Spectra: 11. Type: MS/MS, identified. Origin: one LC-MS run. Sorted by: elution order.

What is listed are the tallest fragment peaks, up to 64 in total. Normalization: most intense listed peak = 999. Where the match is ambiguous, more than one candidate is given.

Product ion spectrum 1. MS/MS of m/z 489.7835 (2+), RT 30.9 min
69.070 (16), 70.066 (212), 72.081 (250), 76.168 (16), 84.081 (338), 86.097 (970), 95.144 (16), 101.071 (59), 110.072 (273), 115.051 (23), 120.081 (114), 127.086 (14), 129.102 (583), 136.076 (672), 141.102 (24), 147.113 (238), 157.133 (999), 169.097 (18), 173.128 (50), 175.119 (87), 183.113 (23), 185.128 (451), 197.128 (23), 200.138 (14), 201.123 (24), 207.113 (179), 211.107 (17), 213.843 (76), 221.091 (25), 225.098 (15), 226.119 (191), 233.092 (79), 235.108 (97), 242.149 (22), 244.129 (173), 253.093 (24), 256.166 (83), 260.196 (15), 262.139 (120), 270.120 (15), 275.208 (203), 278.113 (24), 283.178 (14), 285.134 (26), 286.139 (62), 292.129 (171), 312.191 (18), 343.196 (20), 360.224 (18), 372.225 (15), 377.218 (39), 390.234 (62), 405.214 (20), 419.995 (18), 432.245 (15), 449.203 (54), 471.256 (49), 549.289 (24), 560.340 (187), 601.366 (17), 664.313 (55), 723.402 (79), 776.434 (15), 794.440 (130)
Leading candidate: AIAYGLDKK (0.99)
Peaks accounted for: immonium K-NH3 = 84.081, immonium L/I = 86.097, y1-H2O+ = 129.102, immonium Y = 136.076, y1+ = 147.113, a2+ = 157.133, b2+ = 185.128, int(AY-CO) = 207.113, int(YG) = 221.091, int(AY) = 235.108, int(DK) = 244.129, b3+ = 256.166, y2+ = 275.208, int(GLD) = 286.139, int(AYG) = 292.129, y3-H2O+ = 372.225, y3+ = 390.234, int(IAYG) = 405.214, int(YGLD) = 449.203, y5+ = 560.340, y6+ = 723.402, y7-H2O+ = 776.434, y7+ = 794.440

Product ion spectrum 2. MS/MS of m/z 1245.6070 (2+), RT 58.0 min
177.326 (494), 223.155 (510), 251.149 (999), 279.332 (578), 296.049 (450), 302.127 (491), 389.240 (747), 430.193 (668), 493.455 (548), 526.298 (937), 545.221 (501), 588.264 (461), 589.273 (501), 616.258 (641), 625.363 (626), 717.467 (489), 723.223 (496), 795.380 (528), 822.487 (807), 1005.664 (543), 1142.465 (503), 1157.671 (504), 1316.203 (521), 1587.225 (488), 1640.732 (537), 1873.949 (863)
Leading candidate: KEGDDAPESPDIHFEPVVHLEK as its M+2 isotope (0.90)
Peaks accounted for: y3+ = 389.240, b4+ = 430.193, y4+ = 526.298, b5+ = 545.221, a6+ = 588.264, b6+ = 616.258, y5+ = 625.363

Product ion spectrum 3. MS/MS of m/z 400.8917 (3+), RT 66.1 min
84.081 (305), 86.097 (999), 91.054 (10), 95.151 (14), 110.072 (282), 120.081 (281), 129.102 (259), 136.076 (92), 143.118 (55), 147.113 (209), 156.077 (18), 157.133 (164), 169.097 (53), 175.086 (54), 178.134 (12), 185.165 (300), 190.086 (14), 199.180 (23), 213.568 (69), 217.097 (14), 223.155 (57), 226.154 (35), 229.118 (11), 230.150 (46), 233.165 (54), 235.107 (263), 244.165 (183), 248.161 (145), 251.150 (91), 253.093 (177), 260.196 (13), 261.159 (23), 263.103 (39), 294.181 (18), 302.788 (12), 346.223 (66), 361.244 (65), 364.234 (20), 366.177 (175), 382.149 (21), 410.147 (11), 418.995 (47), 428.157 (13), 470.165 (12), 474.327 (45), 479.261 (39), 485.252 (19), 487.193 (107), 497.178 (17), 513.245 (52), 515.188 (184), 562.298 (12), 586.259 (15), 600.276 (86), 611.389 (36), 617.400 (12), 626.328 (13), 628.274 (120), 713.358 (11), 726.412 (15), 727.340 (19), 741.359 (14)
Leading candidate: LVDFDHLITK (0.95)
Peaks accounted for: immonium K-NH3 = 84.081, immonium L/I = 86.097, immonium H = 110.072, immonium F = 120.081, y1-H2O+ = 129.102, y1+ = 147.113, a2+ = 185.165, int(HL-CO) = 223.155, y2-H2O+ = 230.150, int(DF-CO) = 235.107, y2+ = 248.161, int(HL) = 251.150, int(DH) = 253.093, int(DF) = 263.103, y3+ = 361.244, int(HLI) = 364.234, int(DHL) = 366.177, y4+ = 474.327, int(DHLI) = 479.261, int(FDHL) = 513.245, int(DFDH) = 515.188, y5+ = 611.389, y6+ = 726.412, b6+ = 727.340

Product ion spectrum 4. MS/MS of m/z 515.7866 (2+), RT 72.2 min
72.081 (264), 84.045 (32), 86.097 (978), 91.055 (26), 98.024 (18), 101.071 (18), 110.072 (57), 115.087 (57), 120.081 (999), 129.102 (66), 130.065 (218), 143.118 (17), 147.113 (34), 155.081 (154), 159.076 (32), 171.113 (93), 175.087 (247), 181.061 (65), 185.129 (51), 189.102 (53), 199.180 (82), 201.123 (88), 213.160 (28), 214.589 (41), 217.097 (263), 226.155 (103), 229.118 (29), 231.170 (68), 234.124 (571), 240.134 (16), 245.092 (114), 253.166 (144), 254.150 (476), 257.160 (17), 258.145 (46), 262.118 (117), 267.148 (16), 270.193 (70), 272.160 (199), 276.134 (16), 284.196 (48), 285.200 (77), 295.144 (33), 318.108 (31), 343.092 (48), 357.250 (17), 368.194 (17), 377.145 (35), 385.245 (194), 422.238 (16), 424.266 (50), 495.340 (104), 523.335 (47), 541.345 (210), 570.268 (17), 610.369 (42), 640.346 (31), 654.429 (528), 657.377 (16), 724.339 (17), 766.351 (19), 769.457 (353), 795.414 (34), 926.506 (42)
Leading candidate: NFDLRPGVL (0.98)
Peaks accounted for: immonium V = 72.081, immonium L/I = 86.097, immonium F = 120.081, int(PG) = 155.081, int(DL-CO) = 201.123, y2-H2O+ = 213.160, int(DL) = 229.118, y2+ = 231.170, a2+ = 234.124, b2-NH3+ = 245.092, int(PGV) = 254.150, b2+ = 262.118, int(LR) = 270.193, b3+ = 377.145, y4+ = 385.245, int(LRPG) = 424.266, y5+ = 541.345, y6+ = 654.429, y7+ = 769.457

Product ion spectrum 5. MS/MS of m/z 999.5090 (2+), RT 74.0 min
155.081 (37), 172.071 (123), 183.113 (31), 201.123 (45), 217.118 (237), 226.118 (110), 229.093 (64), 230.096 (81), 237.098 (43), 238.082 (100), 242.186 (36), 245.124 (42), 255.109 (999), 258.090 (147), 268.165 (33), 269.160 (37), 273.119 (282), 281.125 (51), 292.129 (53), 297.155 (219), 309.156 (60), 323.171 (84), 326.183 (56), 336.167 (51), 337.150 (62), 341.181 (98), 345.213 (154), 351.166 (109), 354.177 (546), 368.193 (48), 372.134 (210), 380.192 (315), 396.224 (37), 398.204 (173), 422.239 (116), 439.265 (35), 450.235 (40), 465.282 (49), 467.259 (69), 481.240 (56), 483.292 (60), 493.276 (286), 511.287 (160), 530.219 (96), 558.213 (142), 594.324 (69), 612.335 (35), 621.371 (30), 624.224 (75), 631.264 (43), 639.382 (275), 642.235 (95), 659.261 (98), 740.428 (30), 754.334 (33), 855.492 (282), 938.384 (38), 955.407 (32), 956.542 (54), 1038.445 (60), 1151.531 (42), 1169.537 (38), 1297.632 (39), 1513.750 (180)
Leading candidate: NGTVLPC[+57.0215]NWTPGAATIKPT (0.90)
Peaks accounted for: int(PG) = 155.081, b2+ = 172.071, int(TV-H2O) = 183.113, int(TV) = 201.123, y2+ = 217.118, int(PGA) = 226.118, int(PC[+57.0215]-CO) = 230.096, int(IK) = 242.186, a3+ = 245.124, b3-H2O+ = 255.109, int(PC[+57.0215]) = 258.090, b3+ = 273.119, int(PGAA) = 297.155, y3+ = 345.213, b4-H2O+ = 354.177, int(PC[+57.0215]N) = 372.134, int(PGAAT) = 398.204, b5-H2O+ = 467.259, int(PGAATI) = 511.287, int(PC[+57.0215]NW) = 558.213, int(PC[+57.0215]NWT) = 659.261, y8-H2O+ = 740.428, y9+ = 855.492, y10+ = 956.542, y14+ = 1513.750

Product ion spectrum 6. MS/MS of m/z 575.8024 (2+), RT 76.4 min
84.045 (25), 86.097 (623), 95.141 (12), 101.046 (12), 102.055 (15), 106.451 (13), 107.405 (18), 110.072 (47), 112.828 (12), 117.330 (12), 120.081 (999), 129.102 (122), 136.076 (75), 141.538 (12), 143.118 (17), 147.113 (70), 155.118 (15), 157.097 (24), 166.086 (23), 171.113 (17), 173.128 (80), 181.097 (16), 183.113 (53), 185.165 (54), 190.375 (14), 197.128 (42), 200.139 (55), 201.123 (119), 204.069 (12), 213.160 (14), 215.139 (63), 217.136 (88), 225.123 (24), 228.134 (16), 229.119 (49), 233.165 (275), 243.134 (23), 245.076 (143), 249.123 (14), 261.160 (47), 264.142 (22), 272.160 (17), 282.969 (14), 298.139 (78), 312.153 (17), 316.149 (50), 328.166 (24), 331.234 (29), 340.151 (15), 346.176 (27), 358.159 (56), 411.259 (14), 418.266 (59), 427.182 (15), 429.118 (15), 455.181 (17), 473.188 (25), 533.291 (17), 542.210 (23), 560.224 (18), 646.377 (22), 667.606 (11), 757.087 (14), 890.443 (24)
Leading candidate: FLDELDSIAK (0.85); else another sequence or form (0.15)
Peaks accounted for: immonium E-H2O = 84.045, immonium L/I = 86.097, immonium E = 102.055, immonium F = 120.081, y1-H2O+ = 129.102, y1+ = 147.113, y2-H2O+ = 200.139, y2-NH3+ = 201.123, int(EL-CO) = 215.139, int(EL-H2O) = 225.123, int(LD) = 229.119, a2+ = 233.165, int(EL) = 243.134, int(DE) = 245.076, b2+ = 261.160, int(SIA) = 272.160, int(LDS-H2O) = 298.139, int(LDS) = 316.149, y3+ = 331.234, int(LDE-H2O) = 340.151, int(LDE) = 358.159, y4+ = 418.266, int(DELD) = 473.188, y5+ = 533.291, y6+ = 646.377, y8+ = 890.443

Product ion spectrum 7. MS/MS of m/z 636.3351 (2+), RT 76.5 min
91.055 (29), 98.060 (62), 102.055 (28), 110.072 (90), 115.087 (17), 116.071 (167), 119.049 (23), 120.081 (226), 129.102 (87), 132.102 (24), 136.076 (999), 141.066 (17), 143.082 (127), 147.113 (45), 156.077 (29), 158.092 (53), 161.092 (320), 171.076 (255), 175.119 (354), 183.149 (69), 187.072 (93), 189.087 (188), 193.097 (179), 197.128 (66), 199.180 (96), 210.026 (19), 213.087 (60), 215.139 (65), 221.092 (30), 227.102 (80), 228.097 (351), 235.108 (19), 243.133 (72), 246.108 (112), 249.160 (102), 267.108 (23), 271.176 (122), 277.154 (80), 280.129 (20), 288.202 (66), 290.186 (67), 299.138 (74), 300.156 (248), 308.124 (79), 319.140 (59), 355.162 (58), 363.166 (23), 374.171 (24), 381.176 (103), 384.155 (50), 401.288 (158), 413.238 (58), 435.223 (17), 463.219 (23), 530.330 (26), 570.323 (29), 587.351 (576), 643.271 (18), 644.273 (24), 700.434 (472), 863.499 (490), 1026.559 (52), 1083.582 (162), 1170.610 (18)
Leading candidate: TSGYYLGELLR (0.99)
Peaks accounted for: immonium E = 102.055, immonium Y = 136.076, y1-NH3+ = 158.092, a2+ = 161.092, b2-H2O+ = 171.076, y1+ = 175.119, int(GE) = 187.072, b2+ = 189.087, int(GY-CO) = 193.097, int(EL-CO) = 215.139, int(GY) = 221.092, b3-H2O+ = 228.097, int(EL) = 243.133, b3+ = 246.108, int(YL-CO) = 249.160, y2-NH3+ = 271.176, int(YL) = 277.154, y2+ = 288.202, int(LGE) = 300.156, int(SGY) = 308.124, int(GYY) = 384.155, y3+ = 401.288, int(LGEL) = 413.238, int(YLGE) = 463.219, y4+ = 530.330, y5-NH3+ = 570.323, y5+ = 587.351, y6+ = 700.434, y7+ = 863.499, y8+ = 1026.559, y9+ = 1083.582, y10+ = 1170.610

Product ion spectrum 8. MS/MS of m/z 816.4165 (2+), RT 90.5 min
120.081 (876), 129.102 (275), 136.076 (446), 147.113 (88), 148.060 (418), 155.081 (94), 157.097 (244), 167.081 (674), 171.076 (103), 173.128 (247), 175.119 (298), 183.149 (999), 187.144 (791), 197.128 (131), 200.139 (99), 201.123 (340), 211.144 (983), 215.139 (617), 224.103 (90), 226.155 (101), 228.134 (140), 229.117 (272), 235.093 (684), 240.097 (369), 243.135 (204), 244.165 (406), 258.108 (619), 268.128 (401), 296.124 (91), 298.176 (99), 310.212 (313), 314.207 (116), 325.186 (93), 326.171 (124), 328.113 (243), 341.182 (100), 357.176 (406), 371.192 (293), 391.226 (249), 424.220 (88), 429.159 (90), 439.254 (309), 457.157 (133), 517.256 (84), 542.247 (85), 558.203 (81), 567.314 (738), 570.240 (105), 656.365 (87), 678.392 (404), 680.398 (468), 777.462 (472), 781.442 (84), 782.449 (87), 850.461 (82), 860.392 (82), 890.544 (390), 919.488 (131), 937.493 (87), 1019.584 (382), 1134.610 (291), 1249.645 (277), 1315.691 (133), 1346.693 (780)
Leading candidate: PSTPDDELVSFVGLR (0.99)
Peaks accounted for: immonium F = 120.081, a2+ = 157.097, b2-H2O+ = 167.081, y1+ = 175.119, b3-H2O+ = 268.128, int(PDD) = 328.113, int(TPDD) = 429.159, int(PDDE) = 457.157, int(PDDEL) = 570.240, y6+ = 678.392, y7+ = 777.462, y8+ = 890.544, y9+ = 1019.584, y10+ = 1134.610, y11+ = 1249.645, y12+ = 1346.693

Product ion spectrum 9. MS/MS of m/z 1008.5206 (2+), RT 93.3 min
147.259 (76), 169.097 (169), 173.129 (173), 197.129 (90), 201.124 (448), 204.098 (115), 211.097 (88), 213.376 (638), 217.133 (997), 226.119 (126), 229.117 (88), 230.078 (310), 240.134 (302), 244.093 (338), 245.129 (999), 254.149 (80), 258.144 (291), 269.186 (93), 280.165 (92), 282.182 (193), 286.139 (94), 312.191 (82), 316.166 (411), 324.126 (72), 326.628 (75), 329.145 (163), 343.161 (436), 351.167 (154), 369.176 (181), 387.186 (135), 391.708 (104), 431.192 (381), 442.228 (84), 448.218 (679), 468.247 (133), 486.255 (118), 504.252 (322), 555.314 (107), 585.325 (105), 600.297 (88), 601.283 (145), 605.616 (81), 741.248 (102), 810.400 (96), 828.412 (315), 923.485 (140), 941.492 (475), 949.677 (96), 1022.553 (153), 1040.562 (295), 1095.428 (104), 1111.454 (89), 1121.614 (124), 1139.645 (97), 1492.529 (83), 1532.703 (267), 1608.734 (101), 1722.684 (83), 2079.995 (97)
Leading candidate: EKEVDQVIVVTVDNPFAN (0.99)
Peaks accounted for: y2+ = 204.098, b2-H2O+ = 240.134, b2+ = 258.144, int(PFA) = 316.166, int(VDN) = 329.145, int(VDQ) = 343.161, y3+ = 351.167, b3-H2O+ = 369.176, b3+ = 387.186, y4-NH3+ = 431.192, int(VDQV) = 442.228, y4+ = 448.218, b4-H2O+ = 468.247, b4+ = 486.255, b5+ = 601.283, b7-H2O+ = 810.400, b7+ = 828.412, b8-H2O+ = 923.485, b8+ = 941.492, b9-H2O+ = 1022.553, b9+ = 1040.562, b10-H2O+ = 1121.614

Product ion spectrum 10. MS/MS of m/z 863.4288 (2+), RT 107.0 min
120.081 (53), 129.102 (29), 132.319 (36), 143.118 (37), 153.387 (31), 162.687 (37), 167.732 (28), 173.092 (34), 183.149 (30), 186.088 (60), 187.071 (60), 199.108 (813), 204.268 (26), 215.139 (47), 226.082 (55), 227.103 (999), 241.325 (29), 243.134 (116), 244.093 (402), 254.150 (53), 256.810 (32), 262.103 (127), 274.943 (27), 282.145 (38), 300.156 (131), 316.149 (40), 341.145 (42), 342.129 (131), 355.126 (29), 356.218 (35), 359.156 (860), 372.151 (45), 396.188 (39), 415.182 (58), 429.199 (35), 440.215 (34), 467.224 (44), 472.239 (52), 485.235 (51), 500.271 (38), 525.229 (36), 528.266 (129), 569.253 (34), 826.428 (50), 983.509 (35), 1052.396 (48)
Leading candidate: DIIEGINAGEIEIPEN (0.90)
Peaks accounted for: y2-H2O+ = 244.093, y2+ = 262.103, int(IEG-H2O) = 282.145, int(IEG) = 300.156, y3-H2O+ = 341.145, y3-NH3+ = 342.129, int(IIE) = 356.218, y3+ = 359.156, int(NAGE) = 372.151, int(GEIE) = 429.199, y4+ = 472.239, a5+ = 500.271, b5+ = 528.266, b8+ = 826.428

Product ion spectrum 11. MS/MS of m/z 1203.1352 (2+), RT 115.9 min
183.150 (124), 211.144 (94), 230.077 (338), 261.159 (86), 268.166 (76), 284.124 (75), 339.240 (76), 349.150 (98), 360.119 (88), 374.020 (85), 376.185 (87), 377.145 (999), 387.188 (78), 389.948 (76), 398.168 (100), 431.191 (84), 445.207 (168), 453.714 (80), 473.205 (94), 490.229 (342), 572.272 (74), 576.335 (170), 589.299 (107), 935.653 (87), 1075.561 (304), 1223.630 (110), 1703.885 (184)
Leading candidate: NDFLVLPGLVDFPSSEVSLQTK (0.90)
Peaks accounted for: int(LP-CO) = 183.150, int(LP) = 211.144, b2+ = 230.077, int(FL) = 261.159, int(LPG) = 268.166, a3+ = 349.150, b3-NH3+ = 360.119, int(DFL) = 376.185, b3+ = 377.145, b4-NH3+ = 473.205, b4+ = 490.229, b5-NH3+ = 572.272, y5+ = 576.335, b5+ = 589.299, y10+ = 1075.561, y16+ = 1703.885

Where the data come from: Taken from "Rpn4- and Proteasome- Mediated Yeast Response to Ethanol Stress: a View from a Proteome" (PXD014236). Sample species: Saccharomyces cerevisiae. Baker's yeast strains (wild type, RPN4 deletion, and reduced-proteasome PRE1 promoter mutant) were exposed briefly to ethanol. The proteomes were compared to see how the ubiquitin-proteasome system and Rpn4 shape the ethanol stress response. Cells lysed by sonication in ProteaseMAX, reduced, alkylated, trypsin digested, desalted on Oasis HLB. Nano LC C18 (120 min gradient) on Q Exactive HF, DDA top 15. The protein sample was treated with trypsin for digestion. For these measurements the instrument was Q Exactive HF.